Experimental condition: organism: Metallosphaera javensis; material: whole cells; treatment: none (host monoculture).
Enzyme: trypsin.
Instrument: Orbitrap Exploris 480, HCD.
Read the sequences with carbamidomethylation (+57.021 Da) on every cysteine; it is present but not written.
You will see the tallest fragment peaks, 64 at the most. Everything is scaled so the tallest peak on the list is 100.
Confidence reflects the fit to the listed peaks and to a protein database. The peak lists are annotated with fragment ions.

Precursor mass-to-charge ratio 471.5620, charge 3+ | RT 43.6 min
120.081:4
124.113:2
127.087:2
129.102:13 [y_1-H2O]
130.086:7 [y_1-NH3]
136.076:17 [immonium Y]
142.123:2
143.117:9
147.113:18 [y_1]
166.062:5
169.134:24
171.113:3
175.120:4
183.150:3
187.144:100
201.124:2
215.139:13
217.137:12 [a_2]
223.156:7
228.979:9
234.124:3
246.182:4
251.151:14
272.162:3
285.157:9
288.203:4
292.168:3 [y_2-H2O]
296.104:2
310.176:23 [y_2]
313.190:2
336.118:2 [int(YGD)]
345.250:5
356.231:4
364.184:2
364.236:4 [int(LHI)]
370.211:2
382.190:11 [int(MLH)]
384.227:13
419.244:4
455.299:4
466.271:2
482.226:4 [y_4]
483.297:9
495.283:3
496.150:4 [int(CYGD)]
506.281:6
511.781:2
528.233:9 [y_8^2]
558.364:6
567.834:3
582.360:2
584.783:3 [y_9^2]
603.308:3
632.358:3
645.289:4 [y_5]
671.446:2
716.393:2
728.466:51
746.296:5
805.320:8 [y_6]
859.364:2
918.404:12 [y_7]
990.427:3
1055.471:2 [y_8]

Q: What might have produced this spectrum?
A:
#1 LMLHICYGDYK - 0.99

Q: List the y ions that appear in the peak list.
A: y1, y2, y4, y5, y6, y7, y8 and y9.

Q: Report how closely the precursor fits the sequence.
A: Since the calculated m/z is 471.5616, the error works out to +0.9 ppm.

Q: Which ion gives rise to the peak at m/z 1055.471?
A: m/z 1055.471 is identified as y_8, representing the last 8 residues (HICYGDYK), charge 1+.